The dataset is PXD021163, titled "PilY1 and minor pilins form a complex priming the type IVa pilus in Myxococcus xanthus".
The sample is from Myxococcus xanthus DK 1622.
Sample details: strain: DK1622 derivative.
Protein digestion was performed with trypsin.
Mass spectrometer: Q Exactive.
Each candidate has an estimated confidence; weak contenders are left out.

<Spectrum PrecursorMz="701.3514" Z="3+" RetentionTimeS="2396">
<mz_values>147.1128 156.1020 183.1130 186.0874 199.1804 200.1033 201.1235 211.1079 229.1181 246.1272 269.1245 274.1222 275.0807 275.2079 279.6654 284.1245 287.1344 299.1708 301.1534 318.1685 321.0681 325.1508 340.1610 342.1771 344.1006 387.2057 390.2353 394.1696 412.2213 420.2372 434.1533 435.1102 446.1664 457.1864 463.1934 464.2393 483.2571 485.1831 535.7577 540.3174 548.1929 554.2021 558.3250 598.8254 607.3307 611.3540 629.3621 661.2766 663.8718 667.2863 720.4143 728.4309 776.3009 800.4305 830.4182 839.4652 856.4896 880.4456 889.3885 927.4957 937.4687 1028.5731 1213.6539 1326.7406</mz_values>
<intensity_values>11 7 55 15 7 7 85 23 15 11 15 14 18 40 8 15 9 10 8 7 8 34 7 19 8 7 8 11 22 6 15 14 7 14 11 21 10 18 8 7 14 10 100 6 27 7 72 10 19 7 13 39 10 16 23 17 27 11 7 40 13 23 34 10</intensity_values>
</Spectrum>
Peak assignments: y1 = 147.1128, y2 = 275.2079, y3 = 390.2353, y5 = 558.3250, y5++ = 279.6654, y6 = 629.3621, y7 = 728.4309, y8 = 856.4896, y10 = 1028.5731, y12 = 1213.6539, y12++ = 607.3307, y13 = 1326.7406, y13++ = 663.8718, y14++ = 720.4143, y15++ = 800.4305, y16++ = 880.4456, y17++ = 937.4687, b2 = 229.1181, b6 = 776.3009, b7 = 889.3885, y5-H2O = 540.3174, y6-H2O = 611.3540, y8-NH3 = 839.4652, y8-NH3++ = 420.2372, b2-H2O = 211.1079, b3-H2O = 325.1508, b4-H2O = 485.1831, a2 = 201.1235, int GQ = 186.0874, int AQ = 200.1033, int C(+57.02)L-CO = 246.1272, int GQT-H2O = 269.1245, int C(+57.02)L = 274.1222, int NC(+57.02) = 275.0807, int PAD = 284.1245, int GQT = 287.1344, int IGQ = 299.1708, int QTA = 301.1534, int C(+57.02)C(+57.02) = 321.0681, int C(+57.02)LI = 387.2057, int PADK = 412.2213, int C(+57.02)C(+57.02)L = 434.1533, int NC(+57.02)C(+57.02) = 435.1102, int NC(+57.02)C(+57.02)L = 548.1929
Best hit: EVNC(+57.02)C(+57.02)LIGQTAQVAPADKK
Probability: 99%
Calculated monoisotopic mass: 2101.0296 Da; Intensity explained: 76%; Bond coverage: 14 of 18; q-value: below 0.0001; Species: Myxococcus xanthus; Neutral mass: 2101.032 Da; Residues the ladder does not order: E1-V2, G8-Q9, T10-A11, P15-A16